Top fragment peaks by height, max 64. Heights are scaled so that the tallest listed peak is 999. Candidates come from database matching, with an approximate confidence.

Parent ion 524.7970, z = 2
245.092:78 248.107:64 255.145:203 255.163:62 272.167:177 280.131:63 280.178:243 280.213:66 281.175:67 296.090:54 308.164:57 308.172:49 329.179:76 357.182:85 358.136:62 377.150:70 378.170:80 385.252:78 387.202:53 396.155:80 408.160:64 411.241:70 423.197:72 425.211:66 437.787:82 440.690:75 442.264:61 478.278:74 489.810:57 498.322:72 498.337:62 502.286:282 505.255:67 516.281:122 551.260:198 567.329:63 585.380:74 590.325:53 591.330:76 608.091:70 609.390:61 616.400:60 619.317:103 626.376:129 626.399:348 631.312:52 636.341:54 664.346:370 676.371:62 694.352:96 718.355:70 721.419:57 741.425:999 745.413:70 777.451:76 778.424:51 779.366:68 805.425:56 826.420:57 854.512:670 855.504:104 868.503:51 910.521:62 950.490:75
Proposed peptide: [+57.0215]-HLDQIIPR (uncertain); H[+57.0215]LDQIIPR (outside chance)
Too few site-determining ions to place the modification firmly.
Source protein: Stalled ribosome sensor GCN1 (GCN1, Q92616)
Protein positions: 705-712
Protein's organism: Homo sapiens
Precursor neutral mass: 1047.579 Da
Marked peaks for the first candidate:
* 272.167 = y2
* 385.252 = y3
* 498.337 = y4
* 626.399 = y5
* 741.425 = y6
* 854.512 = y7
* 308.172 = b2
* 423.197 = b3
* 551.260 = b4
* 664.346 = b5
* 255.145 = y2-NH3
* 280.178 = a2
* 516.281 = precursor-NH3^2

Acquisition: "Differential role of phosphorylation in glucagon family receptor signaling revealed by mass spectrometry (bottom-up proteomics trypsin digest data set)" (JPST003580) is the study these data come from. The sample under study is from Homo sapiens. Recorded for this sample: strain: FreeStyle 293-F; material: cells; treatment: biotinylated GCGR agonist; dose: 1 µM; time: 10 min. Proteolytic enzyme: trypsin.